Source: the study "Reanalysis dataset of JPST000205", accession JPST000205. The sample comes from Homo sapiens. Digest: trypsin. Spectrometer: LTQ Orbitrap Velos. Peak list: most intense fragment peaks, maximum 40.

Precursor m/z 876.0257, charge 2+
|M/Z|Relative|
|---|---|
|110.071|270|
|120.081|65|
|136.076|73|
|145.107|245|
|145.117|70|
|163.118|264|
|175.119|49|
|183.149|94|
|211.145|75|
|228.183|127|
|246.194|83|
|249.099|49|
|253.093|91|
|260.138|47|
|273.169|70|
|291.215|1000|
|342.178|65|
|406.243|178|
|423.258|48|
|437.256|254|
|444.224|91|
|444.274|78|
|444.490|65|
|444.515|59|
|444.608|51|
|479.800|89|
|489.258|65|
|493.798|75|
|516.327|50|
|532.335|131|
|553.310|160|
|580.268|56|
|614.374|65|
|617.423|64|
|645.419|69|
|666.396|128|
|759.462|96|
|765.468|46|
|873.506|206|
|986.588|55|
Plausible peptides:
  [iTRAQ4plex]-DK[iTRAQ4plex]LNNLVLFDK[iTRAQ4plex] | 0.99
PTMs: an iTRAQ 4-plex tag on the N-terminus, an iTRAQ 4-plex tag on K2 and an iTRAQ 4-plex tag on K11; Monoisotopic mass: 1750.0354 Da; Mass error: +0.8 ppm; Share of listed intensity explained: 55%; Bonds covered: 10 of 10; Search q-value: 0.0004; Organism: Homo sapiens; Measured neutral mass: 1750.037 Da; Order taken from the database: none
Peak identities:
291.22  y1
437.26  b5²⁺
873.51  b5
406.24  y2
553.31  y3
532.34  b2
666.40  y4
759.46  b4
493.80  b6²⁺
645.42  b3
342.18  internal LNN
614.37  internal K[iTRAQ4plex]LNN
120.08  immonium F
617.42  a3
986.59  b6
260.14  b1
765.47  y5